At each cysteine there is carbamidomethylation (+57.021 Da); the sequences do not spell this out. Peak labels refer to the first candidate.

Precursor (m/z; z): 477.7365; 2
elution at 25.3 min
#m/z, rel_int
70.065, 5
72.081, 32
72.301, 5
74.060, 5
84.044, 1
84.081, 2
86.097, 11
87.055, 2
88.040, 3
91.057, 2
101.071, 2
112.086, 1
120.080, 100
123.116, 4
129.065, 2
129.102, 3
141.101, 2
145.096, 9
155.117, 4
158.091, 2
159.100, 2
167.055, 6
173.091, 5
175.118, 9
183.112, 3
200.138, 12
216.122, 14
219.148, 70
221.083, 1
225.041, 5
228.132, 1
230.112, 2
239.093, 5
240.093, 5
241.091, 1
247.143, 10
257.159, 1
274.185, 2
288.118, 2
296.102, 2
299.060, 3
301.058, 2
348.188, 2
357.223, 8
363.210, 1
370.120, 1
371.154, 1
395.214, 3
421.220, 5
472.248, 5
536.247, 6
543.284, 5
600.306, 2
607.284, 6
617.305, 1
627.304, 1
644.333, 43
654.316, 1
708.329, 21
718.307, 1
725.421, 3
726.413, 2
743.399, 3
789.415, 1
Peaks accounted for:
m/z 175.118: y1
m/z 274.185: y2
m/z 421.220: y3
m/z 536.247: y4
m/z 607.284: y5
m/z 708.329: y6
m/z 247.143: b2
m/z 348.188: b3
m/z 158.091: y1-17
m/z 257.159: y2-17
m/z 357.223: y3-64
m/z 472.248: y4-64
m/z 543.284: y5-64
m/z 644.333: y6-64
m/z 743.399: y7-64
m/z 219.148: a2
m/z 145.096: internal-TA-28
m/z 173.091: internal-TA
m/z 288.118: internal-TAD
m/z 72.081: V immonium
m/z 74.060: T immonium
m/z 88.040: D immonium
m/z 112.086: R-17 immonium
m/z 120.080: F immonium
Likeliest peptide: FVTADM(ox)VR
Confidence in the match: 0.99
Modified residues: oxidation on M6 | Elemental formula: C41H67N11O13S | Matched intensity: 73% | Backbone bonds with an ion: 6 of 7 | Source protein: Bifunctional protein FolD (folD, A0A0K2G8C4) | Organism: Nitrospira moscoviensis | Measured neutral mass: 953.458 Da | Order not fixed by the main ion series: F1-V2

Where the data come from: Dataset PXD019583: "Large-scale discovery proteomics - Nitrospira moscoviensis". The material is from Nitrospira moscoviensis. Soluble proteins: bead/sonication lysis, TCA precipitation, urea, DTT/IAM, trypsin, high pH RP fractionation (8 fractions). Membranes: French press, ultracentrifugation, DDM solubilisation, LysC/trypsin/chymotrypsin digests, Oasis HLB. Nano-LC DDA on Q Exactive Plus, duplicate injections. The sample: run type: fraction series; strain: M-1; genome: NZ_CP011801.1; material: cells; medium: NOB mineral salts medium with nitrite; setting: membrane bioreactor, steady state; extract: soluble protein fraction, high pH reversed-phase fractionated; fraction: high pH fraction 5. Proteins were proteolysed with trypsin.